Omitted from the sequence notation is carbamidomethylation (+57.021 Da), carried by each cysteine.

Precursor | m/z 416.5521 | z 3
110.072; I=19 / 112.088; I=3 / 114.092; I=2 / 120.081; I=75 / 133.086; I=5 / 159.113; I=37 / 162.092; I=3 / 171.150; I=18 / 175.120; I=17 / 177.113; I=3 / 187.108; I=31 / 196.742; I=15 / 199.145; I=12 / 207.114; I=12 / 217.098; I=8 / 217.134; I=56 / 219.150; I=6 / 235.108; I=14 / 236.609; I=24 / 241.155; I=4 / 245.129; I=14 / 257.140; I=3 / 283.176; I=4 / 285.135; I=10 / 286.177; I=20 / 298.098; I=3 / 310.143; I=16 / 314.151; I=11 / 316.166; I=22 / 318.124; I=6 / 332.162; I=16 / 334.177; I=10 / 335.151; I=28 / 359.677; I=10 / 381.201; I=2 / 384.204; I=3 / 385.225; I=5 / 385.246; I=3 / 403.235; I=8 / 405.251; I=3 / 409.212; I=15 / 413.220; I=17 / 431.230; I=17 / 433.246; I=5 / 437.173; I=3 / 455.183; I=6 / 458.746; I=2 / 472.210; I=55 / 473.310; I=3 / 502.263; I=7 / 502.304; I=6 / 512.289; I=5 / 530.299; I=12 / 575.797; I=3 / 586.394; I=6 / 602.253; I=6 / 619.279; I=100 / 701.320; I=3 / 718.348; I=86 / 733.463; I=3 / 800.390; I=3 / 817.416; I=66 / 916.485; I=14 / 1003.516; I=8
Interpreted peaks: 619.28 y4+, 718.35 y5+, 120.08 imm F, 817.42 y6+, 217.13 a2+, 472.21 y3+, 159.11 SV-CO internal, 187.11 SV internal, 335.15 y2+, 236.61 y3++, 316.17 FSV-H2O internal, 286.18 SVV internal, 110.07 imm H, 171.15 VV-CO internal, 431.23 b4+, 413.22 b4-H2O+, 175.12 y1+, 332.16 b3+, 310.14 y4++, 409.21 y6++, 916.49 y7+, 235.11 FS internal, 245.13 b2+, 199.15 VV internal, 530.30 b5+, 207.11 FS-CO internal, 314.15 b3-H2O+, 334.18 FSV internal, 359.68 y5++, 285.14 FH internal, 1003.52 y8+, 217.10 FS-H2O internal, 403.24 a4+, 502.26 y8++, 455.18 y3-NH3+, 318.12 y2-NH3+, 602.25 y4-NH3+, 502.30 a5+, 433.25 FSVV internal, 512.29 b5-H2O+, 298.10 HC internal, 800.39 y6-NH3+, 384.20 VFH internal, 701.32 y5-NH3+, 385.25 SVVV internal, 112.09 imm R-NH3, 257.14 FH-CO internal, 575.80 y9++, 458.75 y7++
Rank 1: PFSVVVFHCR
ID confidence: almost certain
Cleavages seen: 9 of 9
Species: Homo sapiens
Neutral mass: 1246.634 Da

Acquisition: Organism: Homo sapiens. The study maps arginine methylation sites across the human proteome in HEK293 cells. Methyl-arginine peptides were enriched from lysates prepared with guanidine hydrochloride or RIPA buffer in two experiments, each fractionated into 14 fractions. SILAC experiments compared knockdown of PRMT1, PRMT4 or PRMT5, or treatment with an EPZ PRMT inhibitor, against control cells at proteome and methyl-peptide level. Recorded for this sample: strain: HEK293; material: cells; fraction: 13. The digestion used trypsin. Fragmentation = HCD.